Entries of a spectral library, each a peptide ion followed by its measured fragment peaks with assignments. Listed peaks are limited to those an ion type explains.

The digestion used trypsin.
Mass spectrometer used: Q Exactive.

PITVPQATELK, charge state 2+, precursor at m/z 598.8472
129.102 75 y1-H2O
130.087 7 y1-NH3
147.113 10 y1
183.149 100 a2
211.144 39 b2
260.197 9 y2
294.181 33 b3-H2O
297.156 19 internal-PQA
312.191 35 b3
393.253 6 b4-H2O
398.206 8 internal-PQAT
490.289 9 y4
527.246 17 internal-PQATE
561.324 12 y5
640.328 12 internal-PQATEL
786.436 67 y7
986.552 15 y9
Estimated probability: 0.99

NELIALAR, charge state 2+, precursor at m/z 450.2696
157.133 9 internal-IA-CO
158.092 13 y1-NH3
175.119 59 y1
185.128 20 internal-IA
199.180 11 internal-LI-CO
216.098 52 a2
226.082 27 b2-H2O
227.065 6 b2-NH3
227.175 10 internal-LI
229.131 21 y2-NH3
244.093 55 b2
246.156 12 y2
298.211 19 internal-LIA
340.149 10 b3-NH3
342.214 11 y3-NH3
357.176 26 b3
359.240 22 y3
413.253 7 y4-NH3
430.277 88 y4
543.361 100 y5
656.445 67 y6
Estimated probability: 0.99

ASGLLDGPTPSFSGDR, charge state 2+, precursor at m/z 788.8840
120.081 21 F immonium
141.066 8 b2-H2O
143.118 19 internal-GL-CO
155.081 6 internal-GP
159.076 9 b2
171.113 15 internal-GL
175.119 38 y1
185.092 5 internal-PS
198.087 55 b3-H2O
199.108 6 internal-PT
201.123 10 internal-LD-CO
216.098 31 b3
229.118 11 internal-LD
240.134 9 internal-SGL-H2O
258.145 22 internal-SGL
270.108 6 internal-DGP
284.197 11 internal-GLL
286.139 7 internal-LDG
301.187 55 a4
311.172 7 b4-H2O
329.182 27 b4
347.168 6 y3
371.230 6 internal-SGLL
414.273 9 a5
434.199 12 y4
442.269 5 b5
581.267 8 y5
591.237 6 internal-PSFSGD
668.298 7 y6
748.329 7 y7-NH3
765.352 52 y7
866.396 6 y8
945.440 6 y9-H2O
963.453 39 y9
1002.462 7 y10-H2O
1003.453 7 y10-NH3
1020.474 100 y10
1117.495 8 y11-H2O
1118.484 8 y11-NH3
1135.501 38 y11
1248.586 14 y12
Estimated probability: 0.99

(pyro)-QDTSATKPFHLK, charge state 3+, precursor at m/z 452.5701
110.071 19 H immonium
129.102 100 y1-H2O
130.086 11 y1-NH3
147.113 16 y1
199.071 8 a2
227.066 14 b2
260.196 14 y2
310.102 3 b3-H2O
321.192 5 y5++
328.113 8 b3
376.727 3 y6-NH3++
385.238 9 y6++
397.137 11 b4-H2O
397.253 13 y3
435.762 9 y7++
471.281 9 y8++
495.269 4 internal-PFHL
514.799 16 y9++
544.320 9 y4
641.376 73 y5
769.475 4 y6
Estimated probability: 0.99